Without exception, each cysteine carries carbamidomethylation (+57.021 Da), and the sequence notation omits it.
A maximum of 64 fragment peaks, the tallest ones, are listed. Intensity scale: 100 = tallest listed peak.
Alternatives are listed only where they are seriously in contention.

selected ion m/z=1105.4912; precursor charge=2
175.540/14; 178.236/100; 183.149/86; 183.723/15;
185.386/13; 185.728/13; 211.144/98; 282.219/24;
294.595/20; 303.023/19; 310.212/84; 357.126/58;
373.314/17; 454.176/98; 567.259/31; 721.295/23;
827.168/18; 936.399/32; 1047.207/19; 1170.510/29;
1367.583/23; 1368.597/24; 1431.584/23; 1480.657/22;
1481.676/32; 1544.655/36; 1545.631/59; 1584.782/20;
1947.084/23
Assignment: CN[-17.0265]VPLVLM[+15.9949]NSFNTDDDTQK
Estimated confidence: 0.40
Observed mass: 2208.968 Da
Fragment assignments: 310.212 (int(VPL)), 357.126 (b3), 454.176 (b4), 567.259 (b5), 721.295 (y6), 936.399 (y8), 1170.510 (y10), 1367.583 (y12-CH4SO), 1368.597 (y12-CH4SO M+1), 1431.584 (y12), 1480.657 (y13-CH4SO), 1544.655 (y13)

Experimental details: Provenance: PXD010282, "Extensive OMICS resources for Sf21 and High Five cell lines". Species listed for the study: Spodoptera frugiperda and Trichoplusia ni. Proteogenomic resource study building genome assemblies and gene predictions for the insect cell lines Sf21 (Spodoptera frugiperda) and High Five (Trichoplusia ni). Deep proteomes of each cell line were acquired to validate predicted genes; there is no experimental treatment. Experimental condition: strain: High Five; material: cells; extract: tryptic peptides, high pH reversed-phase prefractionated; method: MaxQuant Andromeda peak list, HCD FTMS. Digested with trypsin. Note that fragments of known charge are reported as if singly charged.